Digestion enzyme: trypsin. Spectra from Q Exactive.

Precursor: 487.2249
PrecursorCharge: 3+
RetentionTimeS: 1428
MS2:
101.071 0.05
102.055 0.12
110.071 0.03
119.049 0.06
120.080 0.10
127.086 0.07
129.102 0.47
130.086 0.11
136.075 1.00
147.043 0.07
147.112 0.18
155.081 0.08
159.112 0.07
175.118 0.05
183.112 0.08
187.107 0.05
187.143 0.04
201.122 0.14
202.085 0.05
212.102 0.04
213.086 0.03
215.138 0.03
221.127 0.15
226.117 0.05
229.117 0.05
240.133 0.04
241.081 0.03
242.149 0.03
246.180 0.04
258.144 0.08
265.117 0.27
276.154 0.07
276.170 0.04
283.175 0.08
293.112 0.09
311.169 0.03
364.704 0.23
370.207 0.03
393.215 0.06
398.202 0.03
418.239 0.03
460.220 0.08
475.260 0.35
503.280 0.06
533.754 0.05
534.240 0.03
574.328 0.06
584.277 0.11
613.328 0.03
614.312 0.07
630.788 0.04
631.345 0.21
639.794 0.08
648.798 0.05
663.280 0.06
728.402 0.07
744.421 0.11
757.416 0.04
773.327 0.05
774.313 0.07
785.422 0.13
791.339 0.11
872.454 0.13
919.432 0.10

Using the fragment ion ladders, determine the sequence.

With m/z 487.2249 and charge 3+, the precursor has a neutral mass of 1458.653 Da.

y ladder, starting at 19.018 for water plus a proton, read from the C-terminus:
y1 147.112: +128.094 = K
y2 276.154: +129.042 = E
y4 534.240: +258.086 = a gap consistent with E + E
y5 663.280: +129.040 = E
y6 791.339: +128.059 = Q
y7 919.432: +128.093 = K
Last y ion to MH+: 540.23 = a stretch of undetermined residues

Putting the steps together: [540.23]KQE[258.086]EK. This is not a full sequence.

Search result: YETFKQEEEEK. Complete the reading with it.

540.23: YETF, 540.222 by calculation
258.086: EE, 258.085 by calculation
Peptide mass: 1458.651 Da (calculated).

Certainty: very high, 99%
Annotation: Q immonium = 101.07 | E immonium = 102.06 | F immonium = 120.08 | y1-H2O = 129.10 | y1-NH3 = 130.09 | Y immonium = 136.08 | y1 = 147.11 | y2-H2O = 258.14 | a2 = 265.12 | y2 = 276.15 | int FK = 276.17 | b2 = 293.11 | y7^2+ = 460.22 | y8^2+ = 533.75 | y4 = 534.24 | y9^2+ = 584.28 | y10-H2O^2+ = 639.79 | y10^2+ = 648.80 | y5 = 663.28 | y6-H2O = 773.33 | y6-NH3 = 774.31 | y6 = 791.34 | y7 = 919.43
Looks chimeric with: VSGPGVGSGVR (2+, m/z 486.27): y1 = 175.12 | b2 = 187.11 | b5 = 398.20 | y4 = 418.24 | y5 = 475.26 | y6 = 574.33 | y7 = 631.35 | y8 = 728.40 | y9 = 785.42 | y10 = 872.45